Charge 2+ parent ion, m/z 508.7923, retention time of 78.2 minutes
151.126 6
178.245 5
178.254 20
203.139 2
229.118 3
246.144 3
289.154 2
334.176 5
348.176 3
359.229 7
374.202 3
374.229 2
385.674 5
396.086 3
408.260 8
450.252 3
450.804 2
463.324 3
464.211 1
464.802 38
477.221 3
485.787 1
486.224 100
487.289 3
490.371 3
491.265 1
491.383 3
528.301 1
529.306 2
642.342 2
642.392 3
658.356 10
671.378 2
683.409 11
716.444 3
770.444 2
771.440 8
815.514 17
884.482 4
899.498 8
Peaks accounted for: 683.409 is y6+ | 658.356 is b6+ | 899.498 is b8+ | 771.440 is b7+ | 359.229 is y3+ | 334.176 is b3+ | 246.144 is y2+ | 229.118 is y2-NH3+
Candidates, best first:
1. GLYPNLIQV | confident
Elemental formula: C48H77N11O13; Calculated monoisotopic mass: 1015.5702 Da; Precursor mass error: -0.2 ppm; Share of listed intensity explained: 18%; Bond coverage: 4 of 8; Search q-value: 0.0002; Protein match: ATP-dependent RNA helicase DHX30 (DHX30, Q7L2E3); Residues: 1022-1030; Species: Homo sapiens

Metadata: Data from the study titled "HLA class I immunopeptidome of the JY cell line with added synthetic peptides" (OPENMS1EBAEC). This one is from Homo sapiens. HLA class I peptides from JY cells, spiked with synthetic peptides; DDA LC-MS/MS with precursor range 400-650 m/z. Experimental condition: strain: JY cell line. The analysis was done without digesting the sample with a protease. The spectra were recorded with CID fragmentation.